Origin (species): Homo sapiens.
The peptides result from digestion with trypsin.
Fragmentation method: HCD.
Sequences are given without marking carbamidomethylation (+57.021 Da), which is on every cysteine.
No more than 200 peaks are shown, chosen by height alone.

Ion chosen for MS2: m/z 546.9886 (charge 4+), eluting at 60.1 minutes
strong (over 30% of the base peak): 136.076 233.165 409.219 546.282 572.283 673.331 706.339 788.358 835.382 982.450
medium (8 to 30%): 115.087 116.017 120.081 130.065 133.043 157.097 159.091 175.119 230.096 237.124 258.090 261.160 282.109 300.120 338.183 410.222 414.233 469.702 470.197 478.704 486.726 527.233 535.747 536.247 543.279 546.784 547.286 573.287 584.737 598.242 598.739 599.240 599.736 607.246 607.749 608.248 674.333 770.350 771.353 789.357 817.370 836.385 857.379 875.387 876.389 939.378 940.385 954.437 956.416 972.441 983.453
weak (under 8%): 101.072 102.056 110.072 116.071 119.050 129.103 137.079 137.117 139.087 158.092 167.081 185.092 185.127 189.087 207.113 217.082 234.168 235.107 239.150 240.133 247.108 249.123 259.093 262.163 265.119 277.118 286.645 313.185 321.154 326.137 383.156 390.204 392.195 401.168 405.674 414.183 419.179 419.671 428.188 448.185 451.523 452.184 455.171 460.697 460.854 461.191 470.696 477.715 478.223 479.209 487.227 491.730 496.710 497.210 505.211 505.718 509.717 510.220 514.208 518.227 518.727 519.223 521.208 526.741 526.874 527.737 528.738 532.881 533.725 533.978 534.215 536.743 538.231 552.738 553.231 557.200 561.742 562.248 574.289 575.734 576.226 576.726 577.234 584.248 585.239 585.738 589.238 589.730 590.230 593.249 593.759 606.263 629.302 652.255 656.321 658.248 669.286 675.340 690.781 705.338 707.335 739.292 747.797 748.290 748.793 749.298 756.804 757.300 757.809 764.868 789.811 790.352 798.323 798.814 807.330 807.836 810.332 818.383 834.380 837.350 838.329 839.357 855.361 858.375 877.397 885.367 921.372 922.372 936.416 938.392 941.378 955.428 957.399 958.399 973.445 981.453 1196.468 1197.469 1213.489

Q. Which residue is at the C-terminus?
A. Arginine, R.

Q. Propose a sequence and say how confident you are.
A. QKCDHWTPCPSDTYAYR
Est. probability: 99%
Other contenders: none

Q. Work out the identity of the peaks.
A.
101.072  a1+
110.072  immonium H
120.081  b2-H2O++
133.043  immonium C(cam)
136.076  immonium Y
137.079  immonium Y isotope
157.097  int. PS-CO
158.092  y1-NH3+
159.091  immonium W
167.081  int. PS-H2O
175.119  y1+
185.092  int. PS
189.087  int. DT-CO
207.113  int. YA-CO
217.082  int. DT
230.096  int. PC-CO
235.107  int. YA
237.124  int. TY-CO
239.150  b2-H2O+
240.133  b2-NH3+
247.108  int. TY-H2O
258.090  int. PC
259.093  int. PC isotope
265.119  int. TY
282.109  int. PSD-H2O
286.645  y4++
300.120  int. PSD
321.154  y2-NH3+
326.137  b5-H2O++
338.183  y2+
392.195  y3-NH3+
401.168  int. PSDT
409.219  y3+
410.222  y3+ isotope
419.179  b6-H2O++
419.671  b6-NH3++
469.702  b7-H2O++
470.197  b7-NH3++
470.696  b7-NH3++ isotope
477.715  y8-H2O++
478.704  b7++
479.209  b7++ isotope
486.726  y8++
487.227  y8++ isotope
514.208  b4-H2O+
518.227  b8-H2O++
518.727  b8-H2O++ isotope
527.233  b8++
527.737  b8++ isotope
557.200  int. PCPSD
572.283  y4+
573.287  y4+ isotope
574.289  y4+ 2nd isotope
598.242  b9-H2O++
598.739  b9-NH3++
599.240  b9-NH3++ isotope
599.736  b9-NH3++ 2nd isotope
606.263  y10-H2O++
607.246  b9++
607.749  b9++ isotope
608.248  b9++ 2nd isotope
652.255  b5-NH3+
658.248  int. PCPSDT
673.331  y5+
674.333  y5+ isotope
675.340  y5+ 2nd isotope
690.781  b11-NH3++
747.797  b12-H2O++
748.290  b12-NH3++
748.793  b12-NH3++ isotope
749.298  b12-NH3++ 2nd isotope
756.804  b12++
757.300  b12++ isotope
757.809  b12++ 2nd isotope
770.350  y6-H2O+
771.353  y6-H2O+ isotope
788.358  y6+
789.357  y6+ isotope
798.323  b13-H2O++
798.814  b13-NH3++
807.330  b13++
807.836  b13++ isotope
837.350  b6-H2O+
838.329  b6-NH3+
855.361  b6+
857.379  y7-H2O+
858.375  y7-H2O+ isotope
875.387  y7+
876.389  y7+ isotope
877.397  y7+ 2nd isotope
938.392  b7-H2O+
939.378  b7-NH3+
940.385  b7-NH3+ isotope
954.437  y8-H2O+
972.441  y8+
973.445  y8+ isotope
1196.468  b9-NH3+
1197.469  b9-NH3+ isotope
1213.489  b9+

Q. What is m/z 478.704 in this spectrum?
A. For m/z 478.704, the assignment is b7++: the first 7 residues (QKCDHWT), charge 2+.

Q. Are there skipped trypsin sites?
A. 1, on the C-terminal side of K2.

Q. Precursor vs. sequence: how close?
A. The calculated m/z is 546.9861, so the error is +4.6 ppm.

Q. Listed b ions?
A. b6, b7, b8, b9, b12 and b13.